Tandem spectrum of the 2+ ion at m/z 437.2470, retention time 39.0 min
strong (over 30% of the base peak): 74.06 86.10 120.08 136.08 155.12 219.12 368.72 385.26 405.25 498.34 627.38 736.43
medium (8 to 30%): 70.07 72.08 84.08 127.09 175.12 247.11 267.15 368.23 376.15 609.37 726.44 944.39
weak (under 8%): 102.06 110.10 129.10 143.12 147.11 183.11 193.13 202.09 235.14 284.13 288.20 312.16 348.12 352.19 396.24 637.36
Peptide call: M[+15.9949]VELPLR
Probability: 99%
Molecular formula: C38H68N10O11S; Calculated monoisotopic mass: 872.4790 Da; Precursor error: +0.5 ppm; Protein match: CDC48 protein (SMACR_00109, A0A8S8ZNS3); Protein's organism: Sordaria macrospora; Observed mass: 872.479 Da; Peptide ends: one end was not made by the enzyme
Assignments: 70.07 (imm(P)), 72.08 (imm(V)), 86.10 (imm(L/I)), 102.06 (imm(E)), 175.12 (y1), 183.11 (b2-64), 219.12 (a2), 247.11 (b2), 288.20 (y2), 312.16 (b3-64), 368.23 (y3-17), 376.15 (b3), 385.26 (y3), 405.25 (p-64^2+), 498.34 (y4), 609.37 (y5-18), 627.38 (y5)

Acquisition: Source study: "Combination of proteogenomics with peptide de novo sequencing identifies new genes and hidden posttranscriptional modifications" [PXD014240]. The sample was taken from Sordaria macrospora. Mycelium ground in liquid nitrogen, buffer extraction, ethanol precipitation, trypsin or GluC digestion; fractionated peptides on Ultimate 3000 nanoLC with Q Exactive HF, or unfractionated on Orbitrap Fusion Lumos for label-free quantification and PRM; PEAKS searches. Recorded for this sample: strain: R19027 (wild type); genotype: wild type; genome: PRJNA391581; material: mycelium; time: 7 days; medium: BMM liquid medium; method: trypsin digestion, pH 8. Protease used: trypsin.